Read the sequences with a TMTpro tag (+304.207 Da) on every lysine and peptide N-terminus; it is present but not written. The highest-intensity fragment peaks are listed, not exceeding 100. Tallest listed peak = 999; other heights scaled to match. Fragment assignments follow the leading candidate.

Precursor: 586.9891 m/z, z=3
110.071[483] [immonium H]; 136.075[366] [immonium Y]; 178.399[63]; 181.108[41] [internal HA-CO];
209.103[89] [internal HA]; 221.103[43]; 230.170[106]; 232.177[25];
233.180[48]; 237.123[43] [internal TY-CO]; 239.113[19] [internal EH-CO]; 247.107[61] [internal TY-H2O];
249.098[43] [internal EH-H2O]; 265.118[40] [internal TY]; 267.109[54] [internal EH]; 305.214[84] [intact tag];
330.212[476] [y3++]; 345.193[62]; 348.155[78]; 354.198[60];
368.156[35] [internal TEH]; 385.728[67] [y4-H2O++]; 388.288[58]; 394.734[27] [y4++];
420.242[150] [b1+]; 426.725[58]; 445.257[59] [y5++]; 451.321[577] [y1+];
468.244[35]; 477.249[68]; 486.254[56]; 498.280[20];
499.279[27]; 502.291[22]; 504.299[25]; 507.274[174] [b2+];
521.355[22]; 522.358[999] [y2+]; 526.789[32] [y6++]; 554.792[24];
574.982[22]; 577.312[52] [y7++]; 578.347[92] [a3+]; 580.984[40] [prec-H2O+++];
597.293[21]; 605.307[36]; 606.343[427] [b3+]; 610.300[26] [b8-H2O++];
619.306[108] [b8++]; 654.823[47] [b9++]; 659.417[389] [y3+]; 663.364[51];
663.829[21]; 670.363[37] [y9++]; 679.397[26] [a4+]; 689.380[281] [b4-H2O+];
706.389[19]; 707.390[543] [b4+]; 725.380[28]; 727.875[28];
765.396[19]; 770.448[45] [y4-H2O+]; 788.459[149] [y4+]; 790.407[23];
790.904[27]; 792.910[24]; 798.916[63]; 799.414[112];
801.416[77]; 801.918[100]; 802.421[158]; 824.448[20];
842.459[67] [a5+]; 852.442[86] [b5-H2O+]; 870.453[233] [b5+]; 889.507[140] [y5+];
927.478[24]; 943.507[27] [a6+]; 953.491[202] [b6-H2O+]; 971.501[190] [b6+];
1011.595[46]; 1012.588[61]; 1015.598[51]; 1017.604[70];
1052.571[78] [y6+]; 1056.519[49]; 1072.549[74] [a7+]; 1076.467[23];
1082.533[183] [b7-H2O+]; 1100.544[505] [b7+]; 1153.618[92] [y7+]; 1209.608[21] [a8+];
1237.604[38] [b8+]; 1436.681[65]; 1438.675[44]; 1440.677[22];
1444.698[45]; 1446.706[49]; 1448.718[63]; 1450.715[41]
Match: DSVTYTEHAK, very strong
Mods: only the fixed ones; Molecular formula: C65[13C]14H125N15[15N]4O25; Explained intensity: 77%; Bond coverage: 9 of 9; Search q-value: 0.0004; From protein: Histone H4 (HHF1, P02309); Protein positions: 69-78; Neutral mass: 1757.945 Da

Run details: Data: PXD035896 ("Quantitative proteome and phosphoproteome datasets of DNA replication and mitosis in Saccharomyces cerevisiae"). Organism(s): Saccharomyces cerevisiae. Sample details: strain: W303; material: cells; genotype: wild type; medium: YEPD (yeast extract, peptone, glucose); method: TMT isobaric labelling. The protein sample was treated with trypsin for digestion. Peptides were fragmented with HCD.